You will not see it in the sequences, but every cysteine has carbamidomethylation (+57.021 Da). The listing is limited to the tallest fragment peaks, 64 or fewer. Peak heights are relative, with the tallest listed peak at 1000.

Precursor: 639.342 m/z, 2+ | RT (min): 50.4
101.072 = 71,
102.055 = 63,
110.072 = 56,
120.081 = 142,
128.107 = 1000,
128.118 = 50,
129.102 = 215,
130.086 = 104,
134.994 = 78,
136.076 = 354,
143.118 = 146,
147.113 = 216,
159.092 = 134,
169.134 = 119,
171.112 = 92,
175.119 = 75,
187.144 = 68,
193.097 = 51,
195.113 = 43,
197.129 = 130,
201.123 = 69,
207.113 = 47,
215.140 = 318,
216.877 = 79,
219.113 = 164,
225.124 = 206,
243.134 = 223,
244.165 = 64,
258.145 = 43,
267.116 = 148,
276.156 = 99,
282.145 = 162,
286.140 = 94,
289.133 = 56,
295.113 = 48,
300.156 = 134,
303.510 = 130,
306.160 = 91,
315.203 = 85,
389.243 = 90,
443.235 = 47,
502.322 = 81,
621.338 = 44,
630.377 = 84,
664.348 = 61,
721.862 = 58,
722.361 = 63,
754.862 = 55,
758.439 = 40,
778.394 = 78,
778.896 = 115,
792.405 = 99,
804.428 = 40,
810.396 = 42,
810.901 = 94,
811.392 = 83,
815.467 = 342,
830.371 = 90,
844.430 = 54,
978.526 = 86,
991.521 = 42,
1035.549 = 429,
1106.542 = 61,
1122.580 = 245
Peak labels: 101.072 (imm Q); 102.055 (imm E); 128.107 (a1); 129.102 (y1-H2O); 130.086 (y1-NH3); 136.076 (imm Y); 147.113 (y1); 215.140 (a2); 225.124 (b2-H2O); 243.134 (b2); 258.145 (y2-H2O); 276.156 (y2); 282.145 (b3-H2O); 300.156 (b3); 389.243 (y3); 502.322 (y4); 630.377 (y5); 758.439 (y6); 815.467 (y7); 978.526 (y8); 1035.549 (y9); 1122.580 (y10)
First choice: (ac)-ISGYGQQLLEK
Certainty: 80%
Close rivals: something else (confidence 20%)

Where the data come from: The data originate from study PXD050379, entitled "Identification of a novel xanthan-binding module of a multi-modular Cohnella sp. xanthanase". Derived from Cohnella sp. Sample conditions: strain: 56 VKM B-36720; genome: JAZDQE000000000; material: culture supernatant (secretome); extract: in-gel tryptic digest. Digestion of the proteins employed trypsin. Fragmentation by HCD; spectra measured on Q Exactive HF.